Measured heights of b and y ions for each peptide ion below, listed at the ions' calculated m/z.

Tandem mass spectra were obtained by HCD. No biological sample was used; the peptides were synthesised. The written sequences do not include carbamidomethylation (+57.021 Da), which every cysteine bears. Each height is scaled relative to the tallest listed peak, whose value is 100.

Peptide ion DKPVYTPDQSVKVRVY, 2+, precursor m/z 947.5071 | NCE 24
244.129 3 b2
437.251 4 y3
440.250 5 b4
536.319 3 y4
595.830 1 y10(2+)
603.314 7 b5
646.354 1 y11(2+)
664.414 3 y5
704.361 11 b6
727.886 5 y12(2+)
777.420 1 y13(2+)
807.436 3 b14(2+)
825.946 100 y14(2+)
850.515 2 y7
856.970 7 b15(2+)
889.994 32 y15(2+)
916.441 6 b8
978.573 10 y8
1190.653 28 y10
1291.700 13 y11
1454.764 8 y12
1553.832 2 y13
1650.885 3 y14

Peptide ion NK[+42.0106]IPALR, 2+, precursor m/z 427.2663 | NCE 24
175.119 2 y1
228.650 1 y4(2+)
285.156 66 b2
359.240 1 y3
370.245 5 y6(2+)
398.240 18 b3
456.293 100 y4
569.377 48 y5
739.482 2 y6

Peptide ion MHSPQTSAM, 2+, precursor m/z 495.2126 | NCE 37
150.058 100 y1
221.095 30 y2
269.107 51 b2
291.129 6 b5(2+)
356.139 49 b3
453.191 2 b4
581.250 14 b5
682.298 7 b6
769.330 3 b7
840.367 3 b8

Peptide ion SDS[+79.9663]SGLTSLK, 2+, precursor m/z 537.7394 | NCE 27
147.113 35 y1
203.066 100 b2
260.197 17 y2
347.229 46 y3
370.065 15 b3
448.277 67 y4
494.223 10 y9(2+)
514.118 4 b5
561.361 32 y5
618.382 88 y6
705.414 65 y7
872.412 73 y8
987.439 5 y9

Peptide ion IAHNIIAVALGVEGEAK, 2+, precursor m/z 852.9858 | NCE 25
147.113 9 y1
218.150 10 y2
322.187 34 b3
404.214 7 y4
436.230 31 b4
533.257 8 y5
549.314 73 b5
632.325 3 y6
662.398 36 b6
689.346 26 y7
733.436 23 b7
760.925 100 y15(2+)
796.444 10 y16(2+)
802.430 23 y8
832.504 30 b8
873.468 44 y9
903.541 20 b9
972.536 41 y10
1016.625 13 b10
1043.573 55 y11
1156.657 81 y12
1269.741 22 y13
1383.784 33 y14
1487.822 3 b15

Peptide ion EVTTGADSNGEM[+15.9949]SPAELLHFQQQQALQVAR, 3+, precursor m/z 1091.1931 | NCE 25
175.119 10 y1
229.118 28 b2
246.156 14 y2
330.166 14 b3
345.224 14 y3
431.214 10 b4
473.283 17 y4
488.235 10 b5
559.272 21 b6
586.367 7 y5
657.404 14 y6
674.299 21 b7
727.387 28 y12(2+)
761.331 10 b8
783.929 17 y13(2+)
785.463 14 y7
840.471 24 y14(2+)
875.374 7 b9
904.992 10 y15(2+)
913.521 10 y8
940.510 3 y16(2+)
989.037 72 y17(2+)
1032.553 62 y18(2+)
1041.580 10 y9
1061.438 3 b11
1106.071 55 y19(2+)
1169.639 10 y10
1170.592 21 y20(2+)
1199.103 93 y21(2+)
1208.474 3 b12
1256.124 55 y22(2+)
1299.640 72 y23(2+)
1316.707 14 y11
1357.154 100 y24(2+)
1392.672 38 y25(2+)
1421.183 83 y26(2+)
1453.766 7 y12
1464.177 3 b27(2+)
1471.707 34 y27(2+)
1513.712 7 b28(2+)
1522.231 21 y28(2+)

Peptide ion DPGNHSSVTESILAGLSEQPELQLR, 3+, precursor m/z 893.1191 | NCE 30
175.119 8 y1
288.203 7 y2
416.262 11 y3
512.720 6 b10(2+)
529.346 10 y4
556.236 28 b11(2+)
612.778 13 b12(2+)
669.320 17 b13(2+)
704.839 9 b14(2+)
733.350 13 b15(2+)
755.441 100 y6
789.892 3 b16(2+)
794.343 11 b8
883.500 32 y7
895.390 3 b9
1012.542 32 y8
1024.433 4 b10
1099.574 59 y9
1111.465 17 b11
1212.658 8 y10
1224.549 11 b12
1269.680 41 y11
1337.633 10 b13
1340.717 19 y12
1408.670 8 b14
1453.801 3 y13

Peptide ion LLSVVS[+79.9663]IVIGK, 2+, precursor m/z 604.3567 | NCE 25
147.113 5 y1
204.134 22 y2
227.175 64 b2
314.207 11 b3
317.218 13 y3
413.276 4 b4
416.287 8 y4
491.273 16 y9(2+)
512.344 3 b5
529.371 2 y5
547.815 11 y10(2+)
696.369 15 y6
795.438 18 y7
891.495 5 b8
894.506 12 y8
981.538 100 y9
1004.579 6 b9
1094.622 4 y10

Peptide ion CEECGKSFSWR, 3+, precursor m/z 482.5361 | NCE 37
175.119 29 y1
290.081 18 b2
298.153 1 y4(2+)
361.198 14 y2
405.716 4 y6(2+)
419.123 9 b3
434.227 6 y7(2+)
448.230 49 y3
514.243 24 y8(2+)
578.764 5 y9(2+)
595.299 40 y4
643.285 4 y10(2+)
682.331 100 y5
810.426 9 y6
867.447 25 y7
1027.478 6 y8

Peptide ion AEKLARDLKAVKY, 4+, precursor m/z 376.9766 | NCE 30
182.081 59 y1
201.087 33 b2
310.176 89 y2
335.206 8 b6(2+)
361.234 59 y6(2+)
392.719 100 b7(2+)
409.245 21 y3
435.606 13 y11(3+)
480.282 55 y4
513.303 19 b5
532.317 22 y9(2+)
588.859 42 y10(2+)
608.377 23 y5

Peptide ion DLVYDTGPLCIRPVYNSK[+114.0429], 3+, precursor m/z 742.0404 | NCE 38
229.118 100 b2
261.156 29 y1
313.151 4 y4(2+)
328.187 12 b3
348.188 31 y2
462.231 6 y3
625.294 4 y4
730.888 2 y11(2+)
759.398 2 y12(2+)
821.415 6 y6
977.516 15 y7
1090.600 10 y8
1250.631 16 y9
1363.715 5 y10
1460.768 10 y11
1500.752 2 b13
1517.789 6 y12
1618.837 3 y13

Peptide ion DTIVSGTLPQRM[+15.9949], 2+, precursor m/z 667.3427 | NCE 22
166.053 3 y1
217.082 6 b2
322.154 5 y2
330.166 41 b3
429.234 33 b4
450.213 2 y3
453.229 2 y8(2+)
502.763 10 y9(2+)
516.266 14 b5
547.266 100 y4
559.305 8 y10(2+)
573.288 2 b6
660.350 18 y5
674.336 10 b7
761.397 12 y6
787.420 11 b8
818.419 40 y7
905.451 93 y8
1004.519 34 y9
1117.603 2 y10
1168.632 3 b11